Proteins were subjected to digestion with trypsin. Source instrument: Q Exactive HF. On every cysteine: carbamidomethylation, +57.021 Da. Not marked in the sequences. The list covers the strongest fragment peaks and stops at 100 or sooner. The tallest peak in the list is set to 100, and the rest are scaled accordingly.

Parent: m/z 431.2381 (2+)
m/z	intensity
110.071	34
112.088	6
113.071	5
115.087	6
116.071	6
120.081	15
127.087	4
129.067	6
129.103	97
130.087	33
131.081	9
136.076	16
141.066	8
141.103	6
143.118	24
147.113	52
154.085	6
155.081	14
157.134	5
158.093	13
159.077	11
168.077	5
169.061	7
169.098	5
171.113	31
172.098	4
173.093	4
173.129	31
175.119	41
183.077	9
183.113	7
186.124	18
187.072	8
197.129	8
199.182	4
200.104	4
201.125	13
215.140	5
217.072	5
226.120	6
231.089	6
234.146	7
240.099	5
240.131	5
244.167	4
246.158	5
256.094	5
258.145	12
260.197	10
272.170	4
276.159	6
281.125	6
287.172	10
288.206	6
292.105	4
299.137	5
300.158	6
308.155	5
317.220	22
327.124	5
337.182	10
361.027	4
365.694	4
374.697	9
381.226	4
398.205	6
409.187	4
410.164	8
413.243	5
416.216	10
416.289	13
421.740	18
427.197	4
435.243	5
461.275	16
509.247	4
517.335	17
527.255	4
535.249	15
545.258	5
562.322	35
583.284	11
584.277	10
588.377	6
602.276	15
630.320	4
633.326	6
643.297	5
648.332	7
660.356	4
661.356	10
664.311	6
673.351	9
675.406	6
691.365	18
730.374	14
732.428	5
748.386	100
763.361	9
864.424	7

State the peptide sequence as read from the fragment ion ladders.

For the precursor at m/z 431.2381 in charge state 2+, the neutral mass is 860.462 Da.

Take water plus a proton (19.018) as the start and read the y series from the C-terminus:
y1 147.113: +128.095 = K
y2 260.197: +113.084 = L/I
y3 317.220: +57.023 = G
y4 416.289: +99.069 = V
y5 517.335: +101.046 = T
y6 588.377: +71.042 = A
y7 675.406: +87.029 = S
y8 732.428: +57.022 = G
Last y -> MH+ (whole peptide): 129.04 = a gap consistent with E

Series: b; read from: N-terminus; start: a proton (1.007):
b ion 187.072: +186.065 = a gap that may be W, or A + D, or E + G (this step gives no order)
b ion 545.258: +358.186 = a gap, not read here
b ion 602.276: +57.018 = G
Final b -> MH+ less water: 241.18 = a gap that may be K + L/I (this step gives no order)

So far the sequence reads <gap 129.04>GSATVGLK, with masses in place of the unread parts. Leu and Ile weigh the same, so both are written L.

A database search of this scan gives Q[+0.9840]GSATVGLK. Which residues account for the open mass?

129.04 Da is Q[+0.9840], whose residues add up to 129.043.
Calculated mass 860.460 Da; observed 860.462 Da.

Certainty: almost certain
Identified fragments: y1+ at 147.113; y2+ at 260.197; y3+ at 317.220; y4+ at 416.289; y5+ at 517.335; y6+ at 588.377; y7+ at 675.406; y8+ at 732.428; b2+ at 187.072; b6+ at 545.258; b7+ at 602.276; y1-H2O+ at 129.103; y1-NH3+ at 130.087; b2-H2O+ at 169.061; b3-H2O+ at 256.094; b4-H2O+ at 327.124; b6-H2O+ at 527.255; b7-H2O+ at 584.277; a2+ at 159.077